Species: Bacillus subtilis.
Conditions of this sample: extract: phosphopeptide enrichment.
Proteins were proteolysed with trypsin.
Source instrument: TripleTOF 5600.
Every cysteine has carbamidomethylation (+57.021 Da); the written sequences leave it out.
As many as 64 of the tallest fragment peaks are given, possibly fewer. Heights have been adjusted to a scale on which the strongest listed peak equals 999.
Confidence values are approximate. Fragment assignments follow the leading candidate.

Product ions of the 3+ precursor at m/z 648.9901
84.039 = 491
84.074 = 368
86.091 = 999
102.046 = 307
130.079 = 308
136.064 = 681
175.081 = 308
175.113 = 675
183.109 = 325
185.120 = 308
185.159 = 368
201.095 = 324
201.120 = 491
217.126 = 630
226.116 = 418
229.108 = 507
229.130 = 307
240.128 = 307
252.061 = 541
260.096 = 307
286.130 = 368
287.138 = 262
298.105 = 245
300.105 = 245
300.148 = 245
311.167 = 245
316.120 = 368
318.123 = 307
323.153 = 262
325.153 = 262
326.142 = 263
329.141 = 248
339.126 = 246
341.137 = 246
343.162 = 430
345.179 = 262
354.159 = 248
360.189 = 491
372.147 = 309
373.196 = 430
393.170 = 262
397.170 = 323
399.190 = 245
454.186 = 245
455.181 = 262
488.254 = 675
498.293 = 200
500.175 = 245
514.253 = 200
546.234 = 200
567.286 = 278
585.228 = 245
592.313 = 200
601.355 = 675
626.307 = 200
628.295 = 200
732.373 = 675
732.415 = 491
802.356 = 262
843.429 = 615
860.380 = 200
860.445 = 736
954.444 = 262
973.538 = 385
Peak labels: a(2) 201.12, y(4) 488.25, b(5) 514.25, y(6) 732.37, y(7)-NH3 843.43, y(7) 860.45, b(10)-H2O 954.44, y(8) 973.54
Assignment: VEGVEGMAQALQMIQQGR 0.90
Modified residues: none
Precursor mass error: -3.7 ppm
Bond coverage: 5 of 17
Order taken from the database: V1-E5, G6-A10, M13-I14, Q15-R18